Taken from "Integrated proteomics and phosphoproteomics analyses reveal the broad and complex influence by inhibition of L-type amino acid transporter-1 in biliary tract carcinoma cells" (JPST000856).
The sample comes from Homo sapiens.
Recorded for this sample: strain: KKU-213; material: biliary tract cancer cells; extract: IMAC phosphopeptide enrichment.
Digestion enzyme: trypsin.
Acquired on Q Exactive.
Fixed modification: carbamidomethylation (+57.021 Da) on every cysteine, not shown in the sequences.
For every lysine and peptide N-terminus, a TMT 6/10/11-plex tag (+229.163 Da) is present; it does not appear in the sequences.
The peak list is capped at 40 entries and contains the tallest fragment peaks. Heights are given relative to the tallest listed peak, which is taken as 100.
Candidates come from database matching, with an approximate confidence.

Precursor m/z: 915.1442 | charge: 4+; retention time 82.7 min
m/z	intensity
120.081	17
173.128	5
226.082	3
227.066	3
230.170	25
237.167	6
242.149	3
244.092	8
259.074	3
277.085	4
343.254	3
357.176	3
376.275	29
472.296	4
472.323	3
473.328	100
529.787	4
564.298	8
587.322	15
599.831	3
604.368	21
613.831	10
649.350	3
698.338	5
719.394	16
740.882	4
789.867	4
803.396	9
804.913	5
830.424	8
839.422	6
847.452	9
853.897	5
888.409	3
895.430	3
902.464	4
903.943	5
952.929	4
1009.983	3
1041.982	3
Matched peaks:
y1	376.275
y2	473.328
y2^2+	237.167
y3	604.368
y4	719.394
y5	847.452
b1	343.254
b2	472.296
b3	587.322
b5	803.396
b6	902.464
b7^2+	529.787
b10^2+	698.338
y5-NH3	830.424
b8-H3PO4^2+	564.298
b9-H3PO4^2+	613.831
b10-H3PO4^2+	649.350
b12-H3PO4^2+	789.867
b13-H3PO4^2+	853.897
int. LQ	242.149
int. QD	244.092
int. EM(+15.99)-H2O	259.074
int. EM(+15.99)	277.085
int. LQD	357.176
imm. F	120.081
intact tag	230.170
Proposed peptides:
  LEDSEVRS(+79.97)VAS(+79.97)NQSEM(+15.99)EFS(+79.97)SLQDMPK (prob. 40%)
  LEDSEVRS(+79.97)VAS(+79.97)NQSEM(+15.99)EFSS(+79.97)LQDMPK (prob. 30%)
  LEDSEVRS(+79.97)VAS(+79.97)NQS(+79.97)EM(+15.99)EFSSLQDMPK (prob. 25%)
Localization is not certain.
Protein match: Cell cycle and apoptosis regulator protein 2 (CCAR2, Q8N163)
Location: 668-693